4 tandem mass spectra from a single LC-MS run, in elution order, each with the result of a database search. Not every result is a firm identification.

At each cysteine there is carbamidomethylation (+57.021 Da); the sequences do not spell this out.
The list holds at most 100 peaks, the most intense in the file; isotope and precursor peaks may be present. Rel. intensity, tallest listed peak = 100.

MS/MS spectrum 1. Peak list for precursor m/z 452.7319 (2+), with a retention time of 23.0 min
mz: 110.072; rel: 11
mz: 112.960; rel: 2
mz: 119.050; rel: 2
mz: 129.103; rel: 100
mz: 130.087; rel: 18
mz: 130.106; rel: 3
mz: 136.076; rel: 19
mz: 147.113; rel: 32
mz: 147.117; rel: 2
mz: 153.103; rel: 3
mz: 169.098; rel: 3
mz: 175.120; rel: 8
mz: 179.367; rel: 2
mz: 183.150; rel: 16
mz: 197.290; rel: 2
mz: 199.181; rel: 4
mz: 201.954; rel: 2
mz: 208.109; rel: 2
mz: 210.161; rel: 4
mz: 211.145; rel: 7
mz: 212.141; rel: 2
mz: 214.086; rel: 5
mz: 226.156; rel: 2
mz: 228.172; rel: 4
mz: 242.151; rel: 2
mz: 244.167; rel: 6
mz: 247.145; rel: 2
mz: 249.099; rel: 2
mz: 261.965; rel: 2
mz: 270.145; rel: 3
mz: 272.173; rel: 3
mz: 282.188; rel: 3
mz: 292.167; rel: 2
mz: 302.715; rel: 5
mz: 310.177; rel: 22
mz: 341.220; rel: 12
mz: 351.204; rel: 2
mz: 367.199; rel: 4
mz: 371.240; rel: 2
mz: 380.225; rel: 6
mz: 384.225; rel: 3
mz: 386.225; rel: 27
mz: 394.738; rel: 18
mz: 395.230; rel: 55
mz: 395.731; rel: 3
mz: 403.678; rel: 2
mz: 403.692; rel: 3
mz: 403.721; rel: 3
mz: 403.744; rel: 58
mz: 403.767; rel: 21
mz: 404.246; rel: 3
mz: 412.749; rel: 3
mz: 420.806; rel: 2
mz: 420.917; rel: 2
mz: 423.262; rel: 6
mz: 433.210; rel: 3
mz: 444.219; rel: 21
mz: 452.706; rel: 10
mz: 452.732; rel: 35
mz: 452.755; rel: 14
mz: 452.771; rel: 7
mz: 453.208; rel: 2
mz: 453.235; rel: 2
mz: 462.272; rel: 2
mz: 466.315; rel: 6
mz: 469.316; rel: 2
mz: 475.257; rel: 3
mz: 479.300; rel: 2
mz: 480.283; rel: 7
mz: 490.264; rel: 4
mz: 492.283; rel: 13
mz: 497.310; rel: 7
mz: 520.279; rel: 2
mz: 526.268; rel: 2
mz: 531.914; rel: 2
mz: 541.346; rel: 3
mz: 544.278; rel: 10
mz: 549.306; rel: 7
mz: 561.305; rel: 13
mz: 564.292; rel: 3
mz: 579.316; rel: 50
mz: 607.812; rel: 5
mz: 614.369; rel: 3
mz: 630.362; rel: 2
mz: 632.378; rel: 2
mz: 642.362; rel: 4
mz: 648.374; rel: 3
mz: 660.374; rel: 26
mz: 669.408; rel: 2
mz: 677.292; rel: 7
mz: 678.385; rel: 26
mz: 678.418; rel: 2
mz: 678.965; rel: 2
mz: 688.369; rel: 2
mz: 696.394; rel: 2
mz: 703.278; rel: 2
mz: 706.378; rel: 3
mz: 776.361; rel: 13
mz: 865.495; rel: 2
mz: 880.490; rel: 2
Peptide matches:
1. KVSS[+79.9663]IYK, good
2. KVS[+79.9663]SIYK, speculative
Explained peaks (first sequence):
| m/z | ion |
|---|---|
| 147.113 | y1 |
| 310.177 | y2 |
| 423.262 | y3 |
| 677.292 | y5 |
| 776.361 | y6 |
| 228.172 | b2 |
| 129.103 | y1-H2O |
| 130.087 | y1-NH3 |
| 292.167 | y2-H2O |
| 492.283 | y4-H3PO4 |
| 579.316 | y5-H3PO4 |
| 678.385 | y6-H3PO4 |
| 210.161 | b2-H2O |
| 211.145 | b2-NH3 |
| 384.225 | b4-H3PO4 |
| 497.310 | b5-H3PO4 |
| 660.374 | b6-H3PO4 |
| 403.744 | precursor-H3PO4++ |
| 444.219 | precursor-NH3++ |
| 452.732 | precursor++ |
| 136.076 | imm Y |
| 130.106 | y1-H2O iso1 |
| 404.246 | precursor-H3PO4++ iso1 |

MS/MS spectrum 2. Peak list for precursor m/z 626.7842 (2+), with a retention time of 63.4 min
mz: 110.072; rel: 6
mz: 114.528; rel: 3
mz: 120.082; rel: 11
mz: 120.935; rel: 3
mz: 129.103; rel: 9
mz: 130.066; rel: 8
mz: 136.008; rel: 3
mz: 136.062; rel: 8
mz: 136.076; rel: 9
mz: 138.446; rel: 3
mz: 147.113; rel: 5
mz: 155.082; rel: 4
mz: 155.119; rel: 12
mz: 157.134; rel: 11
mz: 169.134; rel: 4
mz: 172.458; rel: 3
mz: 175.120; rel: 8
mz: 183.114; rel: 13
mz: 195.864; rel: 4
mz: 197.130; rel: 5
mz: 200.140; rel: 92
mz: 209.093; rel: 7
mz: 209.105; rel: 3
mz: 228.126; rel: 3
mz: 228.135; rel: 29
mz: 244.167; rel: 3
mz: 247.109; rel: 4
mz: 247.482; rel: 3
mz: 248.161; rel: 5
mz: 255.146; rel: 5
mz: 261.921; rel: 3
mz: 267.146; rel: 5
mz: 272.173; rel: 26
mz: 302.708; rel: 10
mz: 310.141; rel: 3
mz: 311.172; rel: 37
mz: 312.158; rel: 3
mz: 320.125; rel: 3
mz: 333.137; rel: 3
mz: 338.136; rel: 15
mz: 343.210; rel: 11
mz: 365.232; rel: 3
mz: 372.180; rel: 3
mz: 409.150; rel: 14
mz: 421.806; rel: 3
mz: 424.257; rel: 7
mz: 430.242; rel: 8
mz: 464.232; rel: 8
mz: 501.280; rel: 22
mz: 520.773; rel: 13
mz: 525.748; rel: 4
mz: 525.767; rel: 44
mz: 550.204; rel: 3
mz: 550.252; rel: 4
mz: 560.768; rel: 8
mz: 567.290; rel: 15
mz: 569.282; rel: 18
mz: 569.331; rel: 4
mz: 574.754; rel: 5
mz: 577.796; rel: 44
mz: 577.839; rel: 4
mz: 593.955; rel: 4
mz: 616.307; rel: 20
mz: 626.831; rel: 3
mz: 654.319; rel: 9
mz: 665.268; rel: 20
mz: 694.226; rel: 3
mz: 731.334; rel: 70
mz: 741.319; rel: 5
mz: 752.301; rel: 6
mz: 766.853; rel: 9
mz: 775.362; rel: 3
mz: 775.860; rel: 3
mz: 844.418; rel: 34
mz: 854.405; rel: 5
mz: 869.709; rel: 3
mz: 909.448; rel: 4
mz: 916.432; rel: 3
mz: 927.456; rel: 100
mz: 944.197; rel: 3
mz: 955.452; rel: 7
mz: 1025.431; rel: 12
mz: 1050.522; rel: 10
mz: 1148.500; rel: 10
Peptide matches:
1. NIT[+79.9663]LDDASAPR, firm
Explained peaks:
| m/z | ion |
|---|---|
| 175.120 | y1 |
| 272.173 | y2 |
| 343.210 | y3 |
| 430.242 | y4 |
| 501.280 | y5 |
| 616.307 | y6 |
| 731.334 | y7 |
| 844.418 | y8 |
| 1025.431 | y9 |
| 228.135 | b2 |
| 409.150 | b3 |
| 255.146 | y2-NH3 |
| 927.456 | y9-H3PO4 |
| 464.232 | y9-H3PO4++ |
| 520.773 | y10-H3PO4++ |
| 311.172 | b3-H3PO4 |
| 424.257 | b4-H3PO4 |
| 200.140 | a2 |
| 577.796 | precursor-H3PO4++ |

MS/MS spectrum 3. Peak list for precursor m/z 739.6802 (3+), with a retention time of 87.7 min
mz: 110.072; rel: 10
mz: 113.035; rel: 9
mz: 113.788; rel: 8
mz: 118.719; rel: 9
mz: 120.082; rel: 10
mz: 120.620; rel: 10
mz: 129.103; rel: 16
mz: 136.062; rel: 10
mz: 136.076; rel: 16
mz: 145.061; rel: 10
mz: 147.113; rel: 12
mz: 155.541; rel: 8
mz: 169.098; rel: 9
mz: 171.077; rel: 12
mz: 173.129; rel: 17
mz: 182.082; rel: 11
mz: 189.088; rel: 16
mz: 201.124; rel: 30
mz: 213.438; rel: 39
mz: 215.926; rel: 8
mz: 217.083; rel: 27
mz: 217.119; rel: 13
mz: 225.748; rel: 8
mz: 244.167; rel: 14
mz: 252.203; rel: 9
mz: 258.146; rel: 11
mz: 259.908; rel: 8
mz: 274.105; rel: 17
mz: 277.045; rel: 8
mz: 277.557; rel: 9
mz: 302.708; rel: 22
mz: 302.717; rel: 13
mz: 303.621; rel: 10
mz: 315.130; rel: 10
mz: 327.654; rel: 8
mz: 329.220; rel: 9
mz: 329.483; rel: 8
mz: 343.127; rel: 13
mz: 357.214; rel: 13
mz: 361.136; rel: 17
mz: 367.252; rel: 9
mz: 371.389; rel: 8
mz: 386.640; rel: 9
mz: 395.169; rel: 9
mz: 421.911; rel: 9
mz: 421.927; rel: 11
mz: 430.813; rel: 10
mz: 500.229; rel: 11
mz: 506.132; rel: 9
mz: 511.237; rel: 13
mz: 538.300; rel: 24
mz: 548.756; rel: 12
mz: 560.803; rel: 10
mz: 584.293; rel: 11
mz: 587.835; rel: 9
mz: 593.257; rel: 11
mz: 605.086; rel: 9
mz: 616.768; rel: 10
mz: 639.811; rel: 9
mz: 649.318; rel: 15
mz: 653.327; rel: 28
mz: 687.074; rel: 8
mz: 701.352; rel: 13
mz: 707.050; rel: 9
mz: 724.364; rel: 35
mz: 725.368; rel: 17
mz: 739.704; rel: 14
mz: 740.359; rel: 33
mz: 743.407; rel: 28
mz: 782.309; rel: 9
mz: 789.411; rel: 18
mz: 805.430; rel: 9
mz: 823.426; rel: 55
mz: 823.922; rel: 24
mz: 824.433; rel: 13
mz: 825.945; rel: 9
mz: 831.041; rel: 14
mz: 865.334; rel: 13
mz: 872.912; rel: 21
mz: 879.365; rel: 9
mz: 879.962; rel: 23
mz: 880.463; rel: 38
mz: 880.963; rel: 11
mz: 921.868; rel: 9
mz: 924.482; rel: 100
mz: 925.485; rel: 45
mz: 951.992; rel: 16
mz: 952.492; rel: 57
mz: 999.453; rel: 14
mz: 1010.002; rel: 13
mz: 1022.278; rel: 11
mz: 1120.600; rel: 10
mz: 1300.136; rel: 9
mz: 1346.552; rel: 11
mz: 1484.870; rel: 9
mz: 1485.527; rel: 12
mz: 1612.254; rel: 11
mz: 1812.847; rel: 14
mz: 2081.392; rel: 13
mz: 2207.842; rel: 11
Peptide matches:
1. TDGSIS[+79.9663]GDRQPVTVADYISR, firm
Explained peaks:
| m/z | ion |
|---|---|
| 538.300 | y4 |
| 653.327 | y5 |
| 724.364 | y6 |
| 823.426 | y7 |
| 924.482 | y8 |
| 1120.600 | y10 |
| 560.803 | y10++ |
| 217.083 | b2 |
| 274.105 | b3 |
| 361.136 | b4 |
| 805.430 | y7-H2O |
| 879.962 | y16-H3PO4++ |
| 951.992 | y18-H3PO4++ |
| 343.127 | b4-H2O |
| 999.453 | b10-H3PO4 |
| 500.229 | b10-H3PO4++ |
| 548.756 | b11-H3PO4++ |
| 872.912 | b17-H3PO4++ |
| 189.088 | a2 |
| 258.146 | int(GSI) |
| 136.076 | imm Y |
| 725.368 | y6 iso1 |
| 824.433 | y7 iso1 |
| 880.463 | y16-H3PO4++ iso1 |
| 880.963 | y16-H3PO4++ iso2 |
| 925.485 | y8 iso1 |

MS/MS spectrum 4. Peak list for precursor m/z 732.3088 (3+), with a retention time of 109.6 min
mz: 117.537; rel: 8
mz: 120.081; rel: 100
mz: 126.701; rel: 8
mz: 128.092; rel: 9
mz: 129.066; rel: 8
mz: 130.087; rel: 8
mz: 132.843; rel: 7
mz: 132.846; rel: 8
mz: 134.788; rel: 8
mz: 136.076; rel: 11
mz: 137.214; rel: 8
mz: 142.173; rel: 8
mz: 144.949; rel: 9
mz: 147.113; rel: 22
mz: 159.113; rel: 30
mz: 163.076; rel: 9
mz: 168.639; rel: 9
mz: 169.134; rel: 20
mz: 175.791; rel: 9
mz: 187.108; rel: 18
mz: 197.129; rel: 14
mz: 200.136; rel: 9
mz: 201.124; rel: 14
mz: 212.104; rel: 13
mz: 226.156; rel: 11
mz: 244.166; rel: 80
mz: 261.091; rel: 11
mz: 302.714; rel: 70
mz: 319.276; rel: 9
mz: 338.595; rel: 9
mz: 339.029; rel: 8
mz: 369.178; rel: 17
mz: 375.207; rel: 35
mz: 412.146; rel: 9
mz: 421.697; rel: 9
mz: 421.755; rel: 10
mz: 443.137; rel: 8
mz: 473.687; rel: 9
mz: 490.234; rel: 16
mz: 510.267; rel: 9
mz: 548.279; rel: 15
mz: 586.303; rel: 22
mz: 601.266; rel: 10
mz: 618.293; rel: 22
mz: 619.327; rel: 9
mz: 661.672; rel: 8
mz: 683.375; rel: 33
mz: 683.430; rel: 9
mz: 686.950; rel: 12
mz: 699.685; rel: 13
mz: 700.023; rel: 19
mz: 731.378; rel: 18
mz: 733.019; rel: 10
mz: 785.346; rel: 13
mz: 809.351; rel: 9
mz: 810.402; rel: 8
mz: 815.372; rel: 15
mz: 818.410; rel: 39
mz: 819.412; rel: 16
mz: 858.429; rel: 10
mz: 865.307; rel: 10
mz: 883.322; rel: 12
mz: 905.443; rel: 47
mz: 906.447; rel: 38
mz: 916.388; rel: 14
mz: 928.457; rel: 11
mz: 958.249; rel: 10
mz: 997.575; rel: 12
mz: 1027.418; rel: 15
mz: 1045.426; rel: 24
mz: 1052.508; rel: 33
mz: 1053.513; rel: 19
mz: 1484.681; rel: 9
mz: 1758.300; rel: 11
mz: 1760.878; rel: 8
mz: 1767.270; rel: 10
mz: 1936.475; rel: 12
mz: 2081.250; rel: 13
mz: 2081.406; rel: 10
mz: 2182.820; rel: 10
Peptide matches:
1. SVAS[+79.9663]NQSEMEFSSLQDMPK, fair
2. SVASNQS[+79.9663]EMEFSSLQDMPK, speculative
Explained peaks (first sequence):
| m/z | ion |
|---|---|
| 147.113 | y1 |
| 244.166 | y2 |
| 375.207 | y3 |
| 490.234 | y4 |
| 618.293 | y5 |
| 818.410 | y7 |
| 905.443 | y8 |
| 1052.508 | y9 |
| 187.108 | b2 |
| 883.322 | b8 |
| 130.087 | y1-NH3 |
| 226.156 | y2-H2O |
| 601.266 | y5-NH3 |
| 785.346 | b8-H3PO4 |
| 865.307 | b8-H2O |
| 916.388 | b9-H3PO4 |
| 1045.426 | b10-H3PO4 |
| 159.113 | a2 |
| 201.124 | int(SL) |
| 261.091 | int(EM) |
| 120.081 | imm F |
| 819.412 | y7 iso1 |
| 906.447 | y8 iso1 |
| 1053.513 | y9 iso1 |

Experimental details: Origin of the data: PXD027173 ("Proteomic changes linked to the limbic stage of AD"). Organism(s): Homo sapiens. Postmortem brain regions affected in the limbic stage of Alzheimer's disease (Braak III-IV) were compared with control brains by global proteomics, acetylation stoichiometry and phosphoproteomics. The regions are total hippocampus, CA1, entorhinal cortex and perirhinal cortex. Only 7 runs are deposited here, all from Alzheimer's disease tissue, mostly phosphoproteome runs. Experimental condition: material: brain tissue, perirhinal cortex; clinical group: Alzheimer's disease (Braak stage III-IV); extract: Fe(III)-IMAC phosphopeptide enrichment. The enzyme used for digestion was trypsin. Spectra from Q Exactive HF, fragmentation method HCD.